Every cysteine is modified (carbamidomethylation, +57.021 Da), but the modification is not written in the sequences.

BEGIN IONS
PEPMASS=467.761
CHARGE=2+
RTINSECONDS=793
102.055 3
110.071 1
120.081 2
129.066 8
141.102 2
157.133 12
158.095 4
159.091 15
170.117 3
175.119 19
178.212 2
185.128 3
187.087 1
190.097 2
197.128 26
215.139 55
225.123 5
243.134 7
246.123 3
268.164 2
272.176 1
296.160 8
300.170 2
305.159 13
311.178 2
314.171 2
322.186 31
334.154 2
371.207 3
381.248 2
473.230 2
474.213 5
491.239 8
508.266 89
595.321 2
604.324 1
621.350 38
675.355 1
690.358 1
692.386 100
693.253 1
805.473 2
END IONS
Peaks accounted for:
y1 175.119
y2 322.186
y3 508.266
y4 621.350
y4 2+ 311.178
y5 692.386
y6 805.473
b2 243.134
b3 314.171
y1-NH3 158.095
y2-NH3 305.159
y3-NH3 491.239
y4-NH3 604.324
y5-NH3 675.355
b2-H2O 225.123
b3-H2O 296.160
b5-H2O 595.321
a1 102.055
a2 215.139
int. IA-CO 157.133
int. IA 185.128
int. LW-CO 272.176
int. LW 300.170
int. WF 334.154
int. ALW 371.207
Imm-F 120.081
Imm-W 159.091
Sequences that fit: {"EIALWFR": 0.99}
Mods: none
Theoretical neutral mass: 933.5072 Da
Residues whose order the peaks leave open: none

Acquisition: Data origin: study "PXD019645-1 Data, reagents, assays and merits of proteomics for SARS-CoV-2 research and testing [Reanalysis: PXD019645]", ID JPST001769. Proteolysis was carried out with trypsin. The mass spectrometer was Orbitrap Fusion Lumos.